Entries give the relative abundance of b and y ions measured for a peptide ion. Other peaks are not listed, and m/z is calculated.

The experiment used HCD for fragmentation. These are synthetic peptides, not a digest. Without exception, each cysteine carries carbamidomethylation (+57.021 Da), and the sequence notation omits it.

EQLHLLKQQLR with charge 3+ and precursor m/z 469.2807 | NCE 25
175.119 11 y1
258.108 15 b2
272.664 8 y4++
288.203 8 y2
336.711 24 y5++
371.193 1 b3
393.253 22 y6++
416.262 27 y3
431.761 1 b7++
449.795 43 y7++
495.790 3 b8++
508.251 4 b4
518.325 85 y8++
544.320 57 y4
574.867 100 y9++
621.336 7 b5
638.896 9 y10++
672.415 15 y5
734.420 7 b6
785.499 9 y6
898.583 7 y7

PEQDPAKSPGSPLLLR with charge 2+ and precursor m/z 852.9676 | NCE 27
175.119 23 y1
227.103 36 b2
355.161 12 b3
401.287 6 y3
470.188 68 b4
567.241 6 b5
611.424 6 y5
618.377 30 y12++
638.278 10 b6
652.828 8 b13++
675.891 9 y13++
698.456 6 y6
739.920 30 y14++
766.373 27 b7
804.441 16 y15++
852.530 45 y8
939.562 58 y9
1067.657 14 y10
1235.747 100 y12
1304.648 22 b13
1350.774 14 y13
1530.816 8 b15

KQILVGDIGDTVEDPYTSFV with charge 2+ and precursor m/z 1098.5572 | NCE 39
118.086 4 y1
257.161 31 b2
265.155 91 y2
370.245 75 b3
483.329 60 b4
570.817 14 b11++
582.397 100 b5
639.419 13 b6
713.350 17 y6
754.446 67 b7
867.530 33 b8
924.551 12 b9
1039.578 25 b10
1140.626 19 b11
1239.694 14 b12
1368.737 5 b13
1483.764 8 b14

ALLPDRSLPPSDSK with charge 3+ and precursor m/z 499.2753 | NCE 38
147.113 44 y1
185.128 80 b2
234.145 100 y2
298.213 3 b3
315.658 9 y6++
349.172 17 y3
436.204 15 y4
493.767 14 y9++
533.257 53 y5
599.807 77 y11++
630.309 78 y6
656.349 28 y12++
866.509 3 b8
1198.606 3 y11

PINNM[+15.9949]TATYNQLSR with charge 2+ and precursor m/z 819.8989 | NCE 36
175.119 18 y1
211.144 41 b2
262.151 23 y2
325.187 37 b3
375.235 17 y3
439.230 15 b4
503.294 14 y4
586.265 2 b5
617.337 30 y5
780.400 56 y6
881.448 83 y7
952.485 100 y8
1053.532 93 y9
1200.568 8 y10
1314.611 8 y11
1428.654 7 y12

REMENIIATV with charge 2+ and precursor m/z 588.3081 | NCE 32
118.086 6 y1
219.134 36 y2
290.171 3 y3
330.642 5 b5++
387.184 9 b6++
417.191 2 b3
443.726 5 b7++
546.234 6 b4
660.277 53 b5
773.361 100 b6
886.445 42 b7
957.482 41 b8
1058.530 4 b9

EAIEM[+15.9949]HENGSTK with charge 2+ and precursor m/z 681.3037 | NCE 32
147.113 31 y1
201.087 100 b2
248.160 38 y2
314.171 31 b3
335.193 19 y3
386.683 14 y7++
392.214 12 y4
443.214 12 b4
460.201 24 y8++
506.257 54 y5
524.722 36 y9++
581.264 62 y10++
616.782 22 y11++
635.299 49 y6
772.358 96 y7
919.394 47 y8
1048.436 60 y9
1161.521 12 y10

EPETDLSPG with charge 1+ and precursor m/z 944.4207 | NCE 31
173.092 100 y2
227.103 47 b2
260.124 56 y3
356.145 16 b3
457.193 12 b4
572.220 50 b5
685.304 97 b6
772.336 84 b7

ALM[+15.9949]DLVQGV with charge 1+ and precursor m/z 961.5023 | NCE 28
303.166 8 y3
332.164 12 b3
402.235 5 y4
447.191 71 b4
560.275 100 b5
659.343 66 b6
787.402 17 b7
844.423 11 b8

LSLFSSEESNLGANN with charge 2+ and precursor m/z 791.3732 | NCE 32
133.061 59 y1
201.123 45 b2
247.104 100 y2
314.207 19 b3
318.141 12 y3
375.162 26 y4
461.276 9 b4
488.246 19 y5
548.308 9 b5
602.289 8 y6
689.321 7 y7
893.425 12 b8
1094.500 22 b10
1207.584 14 b11

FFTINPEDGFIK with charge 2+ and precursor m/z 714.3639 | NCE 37
147.113 19 y1
260.197 18 y2
295.144 77 b2
396.192 34 b3
403.208 7 y7++
407.265 8 y3
464.287 57 y4
579.314 29 y5
708.356 9 y6
805.409 100 y7
919.452 40 y8
1032.536 12 y9
1133.584 14 y10
1280.652 1 y11

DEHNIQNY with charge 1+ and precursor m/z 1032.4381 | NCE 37
182.081 2 y1
382.136 100 b3
496.179 86 b4
609.263 14 b5
737.321 2 b6

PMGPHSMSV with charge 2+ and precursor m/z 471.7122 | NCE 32
118.086 40 y1
205.118 71 y2
229.101 18 b2
260.620 44 b5++
286.122 14 b3
304.136 100 b6++
369.657 9 b7++
383.175 3 b4
413.173 14 b8++
423.186 19 y8++
520.234 25 b5
560.250 16 y5
607.266 17 b6
657.302 14 y6
714.324 33 y7
738.306 10 b7
825.338 11 b8
845.364 35 y8